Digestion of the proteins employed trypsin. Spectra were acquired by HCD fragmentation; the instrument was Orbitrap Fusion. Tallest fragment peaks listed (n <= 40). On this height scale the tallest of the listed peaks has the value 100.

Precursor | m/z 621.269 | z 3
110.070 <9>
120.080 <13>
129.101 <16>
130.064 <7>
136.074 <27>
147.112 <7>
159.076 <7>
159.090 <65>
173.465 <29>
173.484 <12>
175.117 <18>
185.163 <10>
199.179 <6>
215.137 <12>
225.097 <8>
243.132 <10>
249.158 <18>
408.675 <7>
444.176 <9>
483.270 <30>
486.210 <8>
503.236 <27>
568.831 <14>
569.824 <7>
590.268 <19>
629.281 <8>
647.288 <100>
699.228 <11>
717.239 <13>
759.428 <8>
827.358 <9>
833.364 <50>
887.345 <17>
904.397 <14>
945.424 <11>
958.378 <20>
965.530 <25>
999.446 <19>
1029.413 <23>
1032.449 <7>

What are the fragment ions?
175.12 → y1
503.24 → y4
590.27 → y5
647.29 → y6
833.36 → y7
904.40 → y8
1032.45 → y10
225.10 → b2
717.24 → b6
887.35 → b8
444.18 → b8^2
958.38 → b9
1029.41 → b10
486.21 → y4-NH3
629.28 → y6-H2O
408.68 → y7-NH3^2
699.23 → b6-H2O
215.14 → TL internal
110.07 → immonium H
159.09 → immonium W

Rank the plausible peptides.
SHC[Carbamidomethyl]C[Carbamidomethyl]ATLGAAWGSPC[Carbamidomethyl]AR, probability 99%

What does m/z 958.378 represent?
Peak at m/z 958.378, assigned b9: the first 9 residues (SHCCATLGA), charge 1+.